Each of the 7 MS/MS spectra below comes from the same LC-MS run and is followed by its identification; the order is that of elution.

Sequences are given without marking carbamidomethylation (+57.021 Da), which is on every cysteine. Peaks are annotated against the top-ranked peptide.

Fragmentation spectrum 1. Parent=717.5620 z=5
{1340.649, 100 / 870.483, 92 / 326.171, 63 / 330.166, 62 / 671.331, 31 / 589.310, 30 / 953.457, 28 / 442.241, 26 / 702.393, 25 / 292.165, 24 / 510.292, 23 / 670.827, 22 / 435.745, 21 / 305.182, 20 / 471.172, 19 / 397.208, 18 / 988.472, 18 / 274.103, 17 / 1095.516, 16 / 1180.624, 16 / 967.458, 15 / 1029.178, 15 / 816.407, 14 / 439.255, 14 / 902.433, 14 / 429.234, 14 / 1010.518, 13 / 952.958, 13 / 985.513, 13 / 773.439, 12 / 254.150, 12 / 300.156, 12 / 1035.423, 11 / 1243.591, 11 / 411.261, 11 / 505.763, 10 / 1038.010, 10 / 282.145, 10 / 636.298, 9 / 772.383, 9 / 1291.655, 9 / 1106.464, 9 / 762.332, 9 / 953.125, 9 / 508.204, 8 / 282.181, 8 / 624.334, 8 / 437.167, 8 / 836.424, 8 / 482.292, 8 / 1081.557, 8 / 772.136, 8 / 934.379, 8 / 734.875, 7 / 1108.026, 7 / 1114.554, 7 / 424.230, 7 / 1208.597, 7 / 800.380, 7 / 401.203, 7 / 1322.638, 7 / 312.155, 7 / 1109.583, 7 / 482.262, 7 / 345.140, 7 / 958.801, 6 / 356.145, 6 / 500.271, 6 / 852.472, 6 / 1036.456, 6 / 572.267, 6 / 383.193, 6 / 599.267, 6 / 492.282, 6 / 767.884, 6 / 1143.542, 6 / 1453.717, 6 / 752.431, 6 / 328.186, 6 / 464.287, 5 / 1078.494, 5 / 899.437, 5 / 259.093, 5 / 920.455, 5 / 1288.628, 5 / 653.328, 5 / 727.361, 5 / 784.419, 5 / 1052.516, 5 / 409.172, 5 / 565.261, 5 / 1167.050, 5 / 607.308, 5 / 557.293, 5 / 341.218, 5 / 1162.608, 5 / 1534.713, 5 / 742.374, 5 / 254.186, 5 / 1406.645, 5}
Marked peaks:
y3	305.182
y4	442.241
y5	589.310
y6	702.393
y8	870.483
y8 2+	435.745
y9	985.513
y10	1114.554
y11	1243.591
y12	1340.649
y12 2+	670.827
y13 2+	734.875
y14 2+	816.407
y16 2+	902.433
y17 2+	952.958
y18 2+	988.472
y19 2+	1038.010
y21 2+	1167.050
y25 3+	920.455
y26 3+	958.801
y29 3+	1052.516
b3	330.166
b4	429.234
b5	500.271
y4-H2O	424.230
y8-H2O	852.472
y12-H2O	1322.638
b3-H2O	312.155
b5-H2O	482.262
int(EE)	259.093
int(TGD)	274.103
int(EVA-H2O)	282.145
int(API)	282.181
int(YK)	292.165
int(EVA)	300.156
int(PID)	326.171
int(VEV)	328.186
int(ATGD)	345.140
int(PEE)	356.145
int(EVAP)	397.208
int(EVAT)	401.203
int(TGDY)	437.167
int(PIDI)	439.255
int(PEED)	471.172
int(PIDIA)	510.292
int(PIDIAN)	624.334
y12 2+ isotope	671.331
y17 2+ isotope	953.457
Peptide candidates:
* TVEVAPIDIANKEEVATGDYKPEEDPALFHSAK - 99%
Probable second peptide in the scan: AGVIQMEMTLTNK (2+, m/z 718.37): b4 341.218, y7 836.424, y8 967.458, y9 1095.516, y10 1208.597

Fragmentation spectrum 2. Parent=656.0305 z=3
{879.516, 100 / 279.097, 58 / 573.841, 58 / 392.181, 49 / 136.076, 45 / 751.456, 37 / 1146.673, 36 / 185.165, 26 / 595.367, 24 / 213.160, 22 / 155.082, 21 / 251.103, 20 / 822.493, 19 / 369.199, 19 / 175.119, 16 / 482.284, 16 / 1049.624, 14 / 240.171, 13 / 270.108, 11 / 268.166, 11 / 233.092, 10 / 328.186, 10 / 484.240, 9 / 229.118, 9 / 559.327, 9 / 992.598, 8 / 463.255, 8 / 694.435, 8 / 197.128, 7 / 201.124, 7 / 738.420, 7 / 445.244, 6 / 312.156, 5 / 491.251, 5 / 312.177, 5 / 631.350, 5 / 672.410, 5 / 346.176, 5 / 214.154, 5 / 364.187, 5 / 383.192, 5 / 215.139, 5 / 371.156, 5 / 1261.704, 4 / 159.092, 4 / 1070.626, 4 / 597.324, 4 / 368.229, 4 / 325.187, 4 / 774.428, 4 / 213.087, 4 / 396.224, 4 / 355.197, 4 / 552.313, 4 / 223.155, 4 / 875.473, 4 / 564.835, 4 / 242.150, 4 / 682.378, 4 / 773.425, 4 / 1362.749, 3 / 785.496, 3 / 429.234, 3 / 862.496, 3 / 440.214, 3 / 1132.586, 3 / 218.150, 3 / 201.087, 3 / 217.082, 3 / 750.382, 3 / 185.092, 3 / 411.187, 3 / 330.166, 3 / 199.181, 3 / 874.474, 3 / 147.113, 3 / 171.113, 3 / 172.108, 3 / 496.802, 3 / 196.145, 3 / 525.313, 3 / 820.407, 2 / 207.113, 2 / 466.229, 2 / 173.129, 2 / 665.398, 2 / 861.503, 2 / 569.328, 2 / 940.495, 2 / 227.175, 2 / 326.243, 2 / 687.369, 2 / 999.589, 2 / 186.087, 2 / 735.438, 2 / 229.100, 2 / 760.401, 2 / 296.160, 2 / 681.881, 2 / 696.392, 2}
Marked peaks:
y1	175.119
y2	312.177
y3	369.199
y4	482.284
y5	595.367
y6	694.435
y7	751.456
y8	822.493
y9	879.516
y10	992.598
y10 2+	496.802
y11	1049.624
y11 2+	525.313
y12	1146.673
y12 2+	573.841
y13	1261.704
y13 2+	631.350
y14	1362.749
y14 2+	681.881
y15 2+	738.420
b2	279.097
b3	392.181
b4	491.251
b7	820.407
y9-NH3	862.496
b6-H2O	687.369
a2	251.103
a3	364.187
a4	463.255
int(PG)	155.082
int(GI)	171.113
int(DP-CO)	185.092
int(LV-CO)	185.165
int(GAG)	186.087
int(LT-H2O)	197.128
int(LL-CO)	199.181
int(DL-CO)	201.124
int(DP)	213.087
int(LV)	213.160
int(LT)	215.139
int(TD)	217.082
int(LL)	227.175
int(DL)	229.118
int(IGA)	242.150
int(PGI)	268.166
int(DPG)	270.108
int(LTD-H2O)	312.156
int(PGIG)	325.187
int(LVL)	326.243
int(DLV)	328.186
int(LTD)	330.166
int(TDPG)	371.156
int(DPGI)	383.192
int(PGIGA)	396.224
int(VLTD)	429.234
imm. Y	136.076
Peptide candidates:
* YDLVLTDPGIGAGVLLGHR - 99%

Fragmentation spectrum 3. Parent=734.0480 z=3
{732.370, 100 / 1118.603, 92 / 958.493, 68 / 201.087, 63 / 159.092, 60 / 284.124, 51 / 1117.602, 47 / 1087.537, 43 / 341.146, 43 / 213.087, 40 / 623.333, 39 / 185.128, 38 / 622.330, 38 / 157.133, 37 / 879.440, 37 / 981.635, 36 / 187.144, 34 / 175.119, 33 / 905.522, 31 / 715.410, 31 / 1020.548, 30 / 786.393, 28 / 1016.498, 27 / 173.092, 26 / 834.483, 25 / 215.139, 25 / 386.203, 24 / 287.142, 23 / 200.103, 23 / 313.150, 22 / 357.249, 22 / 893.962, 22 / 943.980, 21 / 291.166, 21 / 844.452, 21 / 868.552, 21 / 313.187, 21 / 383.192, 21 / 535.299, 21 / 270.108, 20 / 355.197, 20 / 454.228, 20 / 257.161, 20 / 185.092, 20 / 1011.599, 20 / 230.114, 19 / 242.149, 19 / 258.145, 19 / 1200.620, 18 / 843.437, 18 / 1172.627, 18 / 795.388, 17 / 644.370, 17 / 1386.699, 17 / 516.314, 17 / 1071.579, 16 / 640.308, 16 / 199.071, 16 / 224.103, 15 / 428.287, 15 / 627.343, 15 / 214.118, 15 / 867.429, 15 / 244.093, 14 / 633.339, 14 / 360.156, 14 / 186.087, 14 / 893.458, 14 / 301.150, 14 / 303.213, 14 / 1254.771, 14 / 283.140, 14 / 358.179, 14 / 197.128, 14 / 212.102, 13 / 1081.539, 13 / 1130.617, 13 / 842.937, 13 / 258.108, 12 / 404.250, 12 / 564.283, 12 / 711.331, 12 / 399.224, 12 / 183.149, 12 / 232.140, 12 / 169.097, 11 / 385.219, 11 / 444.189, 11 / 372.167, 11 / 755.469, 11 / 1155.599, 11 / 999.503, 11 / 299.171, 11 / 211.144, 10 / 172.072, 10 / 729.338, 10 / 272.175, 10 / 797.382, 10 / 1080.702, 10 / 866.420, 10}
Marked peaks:
y4	516.314
y5	644.370
y6	715.410
y7	844.452
y8	958.493
y9	1071.579
y10	1172.627
b7	729.338
y2-H2O	257.161
y2-NH3	258.145
y3-H2O	385.219
y3-NH3	386.203
y5-NH3	627.343
y10-NH3	1155.599
b2-H2O	199.071
b3-H2O	270.108
b4-H2O	341.146
b5-H2O	454.228
b7-H2O	711.331
imm. W	159.092
Peptide candidates:
* ESAALQEWLTINEAQLQQK - 90%

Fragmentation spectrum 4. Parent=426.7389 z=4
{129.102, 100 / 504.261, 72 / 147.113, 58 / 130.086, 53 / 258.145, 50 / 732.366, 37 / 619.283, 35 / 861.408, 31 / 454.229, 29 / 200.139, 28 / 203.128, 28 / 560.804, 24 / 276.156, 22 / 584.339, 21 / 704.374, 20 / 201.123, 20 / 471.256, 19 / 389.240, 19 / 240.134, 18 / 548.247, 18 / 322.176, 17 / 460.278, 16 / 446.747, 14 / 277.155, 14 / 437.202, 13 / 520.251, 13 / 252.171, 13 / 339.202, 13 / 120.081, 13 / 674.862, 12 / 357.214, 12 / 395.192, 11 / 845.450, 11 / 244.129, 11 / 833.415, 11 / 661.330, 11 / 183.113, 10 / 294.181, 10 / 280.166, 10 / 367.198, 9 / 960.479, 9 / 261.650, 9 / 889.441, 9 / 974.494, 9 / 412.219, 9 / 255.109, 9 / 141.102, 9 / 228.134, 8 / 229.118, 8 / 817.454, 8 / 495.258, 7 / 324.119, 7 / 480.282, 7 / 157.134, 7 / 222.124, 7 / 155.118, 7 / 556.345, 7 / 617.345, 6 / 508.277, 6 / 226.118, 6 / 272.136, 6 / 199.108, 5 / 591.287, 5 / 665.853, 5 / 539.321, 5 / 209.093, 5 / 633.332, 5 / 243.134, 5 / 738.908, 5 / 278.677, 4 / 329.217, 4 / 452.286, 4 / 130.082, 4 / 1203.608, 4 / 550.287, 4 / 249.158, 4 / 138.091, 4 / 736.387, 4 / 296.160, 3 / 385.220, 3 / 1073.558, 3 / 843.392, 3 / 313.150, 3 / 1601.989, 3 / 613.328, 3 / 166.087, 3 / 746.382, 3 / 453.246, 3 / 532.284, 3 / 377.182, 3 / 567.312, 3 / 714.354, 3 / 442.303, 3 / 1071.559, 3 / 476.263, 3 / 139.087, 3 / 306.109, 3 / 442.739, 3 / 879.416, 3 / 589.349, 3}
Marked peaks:
y1	147.113
y2	276.156
y3	389.240
y4	460.278
y6	736.387
y7 2+	446.747
y8 2+	504.261
y9 2+	560.804
y10 2+	617.345
y11 2+	674.862
y12 2+	738.908
b2	228.134
b4	471.256
b5	584.339
y1-H2O	129.102
y1-NH3	130.086
y2-H2O	258.145
y8-H2O 2+	495.258
y11-H2O 2+	665.853
b3-NH3	339.202
b4-H2O	453.246
b4-NH3	454.229
b5-NH3	567.312
b8-NH3 2+	476.263
a2	200.139
a5	556.345
int(DL-CO)	201.123
int(DL)	229.118
int(LE)	243.134
int(KD)	244.129
int(DR)	272.136
int(LKD)	357.214
int(LDR)	385.220
int(DRFE)	548.247
imm. F	120.081
Peptide candidates:
* NLKDLLDRFEALEK - 99%

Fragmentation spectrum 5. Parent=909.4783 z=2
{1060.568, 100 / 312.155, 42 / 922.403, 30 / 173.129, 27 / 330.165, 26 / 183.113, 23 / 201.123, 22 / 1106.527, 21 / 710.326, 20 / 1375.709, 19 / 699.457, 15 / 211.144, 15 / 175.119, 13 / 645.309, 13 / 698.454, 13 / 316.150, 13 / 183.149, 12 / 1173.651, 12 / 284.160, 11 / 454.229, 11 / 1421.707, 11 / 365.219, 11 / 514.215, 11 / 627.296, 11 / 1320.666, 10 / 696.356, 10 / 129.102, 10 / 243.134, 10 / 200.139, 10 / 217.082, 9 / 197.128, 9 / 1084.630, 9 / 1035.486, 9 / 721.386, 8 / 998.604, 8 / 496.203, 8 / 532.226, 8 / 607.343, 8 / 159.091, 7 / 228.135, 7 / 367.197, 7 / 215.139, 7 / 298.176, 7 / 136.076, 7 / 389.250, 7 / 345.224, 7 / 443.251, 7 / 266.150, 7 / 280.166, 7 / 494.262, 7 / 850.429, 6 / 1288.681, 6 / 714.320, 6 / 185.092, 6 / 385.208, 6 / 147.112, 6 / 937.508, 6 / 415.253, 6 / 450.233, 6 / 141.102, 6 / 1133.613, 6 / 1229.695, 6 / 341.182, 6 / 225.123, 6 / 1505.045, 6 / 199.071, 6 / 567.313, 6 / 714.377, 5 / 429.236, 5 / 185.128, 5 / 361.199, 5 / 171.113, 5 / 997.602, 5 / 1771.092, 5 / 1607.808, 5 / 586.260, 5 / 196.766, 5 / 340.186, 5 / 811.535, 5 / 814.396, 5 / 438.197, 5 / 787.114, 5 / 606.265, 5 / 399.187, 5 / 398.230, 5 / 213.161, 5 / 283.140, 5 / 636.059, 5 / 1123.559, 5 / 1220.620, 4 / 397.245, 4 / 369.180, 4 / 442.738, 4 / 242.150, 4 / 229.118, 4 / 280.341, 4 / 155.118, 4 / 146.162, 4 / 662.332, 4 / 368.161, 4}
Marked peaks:
y1	147.112
y3	365.219
y4	494.262
y5	607.343
y6	721.386
y7	850.429
y9	1060.568
y10	1173.651
y11	1288.681
y12	1375.709
b2	201.123
b3	330.165
b4	443.251
b6	645.309
y1-H2O	129.102
y2-H2O	200.139
b2-H2O	183.113
b3-H2O	312.155
b6-H2O	627.296
a2	173.129
a4	415.253
int(ISD)	316.150
int(PLE)	340.186
int(ISDI)	429.236
int(PLEN)	454.229
int(PLENL)	567.313
int(PLENLE)	696.356
Peptide candidates:
* LSEISDIPLENLEFAK - 99%

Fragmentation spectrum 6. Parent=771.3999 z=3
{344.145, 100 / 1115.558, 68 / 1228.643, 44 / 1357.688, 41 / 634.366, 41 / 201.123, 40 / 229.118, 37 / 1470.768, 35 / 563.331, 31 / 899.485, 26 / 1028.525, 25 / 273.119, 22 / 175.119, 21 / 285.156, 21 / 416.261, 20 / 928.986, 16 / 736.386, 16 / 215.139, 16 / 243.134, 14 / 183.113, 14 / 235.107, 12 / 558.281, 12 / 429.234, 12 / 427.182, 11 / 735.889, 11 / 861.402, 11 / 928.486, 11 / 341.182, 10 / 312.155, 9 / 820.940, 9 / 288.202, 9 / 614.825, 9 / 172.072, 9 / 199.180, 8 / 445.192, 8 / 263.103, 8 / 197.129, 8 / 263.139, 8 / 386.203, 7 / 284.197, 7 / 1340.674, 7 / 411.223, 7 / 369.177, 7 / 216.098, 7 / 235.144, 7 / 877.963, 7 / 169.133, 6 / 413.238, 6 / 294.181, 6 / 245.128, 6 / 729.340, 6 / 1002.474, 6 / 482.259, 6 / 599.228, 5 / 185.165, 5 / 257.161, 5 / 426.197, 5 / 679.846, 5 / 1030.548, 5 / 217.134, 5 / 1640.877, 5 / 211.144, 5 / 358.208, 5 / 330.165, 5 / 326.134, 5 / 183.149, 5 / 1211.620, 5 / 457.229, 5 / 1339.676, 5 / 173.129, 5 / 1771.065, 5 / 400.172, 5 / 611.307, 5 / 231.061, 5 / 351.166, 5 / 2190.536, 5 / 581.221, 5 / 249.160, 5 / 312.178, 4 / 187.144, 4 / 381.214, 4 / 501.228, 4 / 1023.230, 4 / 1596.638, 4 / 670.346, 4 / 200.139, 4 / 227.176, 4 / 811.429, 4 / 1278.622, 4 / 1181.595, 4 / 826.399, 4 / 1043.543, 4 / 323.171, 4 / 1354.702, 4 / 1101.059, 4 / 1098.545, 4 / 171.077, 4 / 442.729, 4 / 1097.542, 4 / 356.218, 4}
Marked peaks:
y1	175.119
y2	288.202
y3	416.261
y4	563.331
y5	634.366
y7	899.485
y8	1028.525
y9	1115.558
y10	1228.643
y10 2+	614.825
y11	1357.688
y12	1470.768
y12 2+	735.889
y14	1640.877
y14 2+	820.940
y15 2+	877.963
y16 2+	928.486
b2	229.118
b3	344.145
b4	457.229
b5	558.281
b7	729.340
y9-H2O	1097.542
y10-NH3	1211.620
y11-H2O	1339.676
y11-H2O 2+	670.346
b3-H2O	326.134
a2	201.123
a4	429.234
int(NG)	172.072
int(LT-CO)	187.144
int(LT-H2O)	197.129
int(LL-CO)	199.180
int(LT)	215.139
int(TN)	216.098
int(LL)	227.176
int(DD)	231.061
int(LE)	243.134
int(TNG)	273.119
int(GLL)	284.197
int(NGL)	285.156
int(DLT-H2O)	312.155
int(DLT)	330.165
int(LLE)	356.218
int(LTNG)	386.203
int(GLLE)	413.238
int(DDLT)	445.192
y12 2+ isotope	736.386
y16 2+ isotope	928.986
y9-H2O isotope	1098.545
y11-H2O isotope	1340.674
Peptide candidates:
* IDDLTNGLLELSEQHAFQLR - 99%

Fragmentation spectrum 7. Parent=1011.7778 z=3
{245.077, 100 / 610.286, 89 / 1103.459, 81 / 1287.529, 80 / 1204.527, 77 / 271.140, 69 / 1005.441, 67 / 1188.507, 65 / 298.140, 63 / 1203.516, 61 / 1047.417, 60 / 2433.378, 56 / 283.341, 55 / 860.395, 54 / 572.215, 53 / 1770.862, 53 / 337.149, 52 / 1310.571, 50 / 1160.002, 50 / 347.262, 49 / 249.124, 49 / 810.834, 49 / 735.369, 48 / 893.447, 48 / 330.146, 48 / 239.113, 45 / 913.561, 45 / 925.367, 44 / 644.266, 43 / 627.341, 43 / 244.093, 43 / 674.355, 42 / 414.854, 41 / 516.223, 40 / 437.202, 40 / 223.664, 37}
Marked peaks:
y3	437.202
y10	1287.529
y10 2+	644.266
y13 2+	810.834
y15 2+	925.367
y18 2+	1103.459
y19 2+	1160.002
y20 2+	1203.516
b2	245.077
b6-H2O	610.286
int(VGN)	271.140
Peptide candidates:
* EDVGNLSLLQDNDFADFGMDDREMMR - 90%

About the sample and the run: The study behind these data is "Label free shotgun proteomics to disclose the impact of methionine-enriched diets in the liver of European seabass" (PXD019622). Source organism: Dicentrarchus labrax. The sample: material: liver; time: 85 days of feeding. The sample was digested using trypsin. Instrument of acquisition: Q Exactive.